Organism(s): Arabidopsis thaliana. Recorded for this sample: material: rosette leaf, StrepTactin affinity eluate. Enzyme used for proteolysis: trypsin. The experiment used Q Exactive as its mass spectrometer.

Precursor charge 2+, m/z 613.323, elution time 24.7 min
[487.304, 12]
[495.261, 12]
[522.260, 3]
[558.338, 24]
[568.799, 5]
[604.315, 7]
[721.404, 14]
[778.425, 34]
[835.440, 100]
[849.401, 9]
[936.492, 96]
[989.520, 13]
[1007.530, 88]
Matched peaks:
487.304  y4
558.338  y5 +A
721.404  y6 +Y
778.425  y7 +G
835.440  y8 +G
936.492  y9 +T
1007.530  y10 +A
989.520  y10-H2O
495.261  y10-H2O 2+
568.799  y11-H2O 2+
604.315  precursor-H2O 2+
Proposed sequence: AFATGGYAAIQR [0.99]
Modified residues: none
Elemental formula: C55H84N16O16
Matched intensity: 97%
Bonds covered: 7 of 11
Precursor neutral mass: 1224.631 Da
Residues whose order the peaks leave open: A1-F2, A9-R12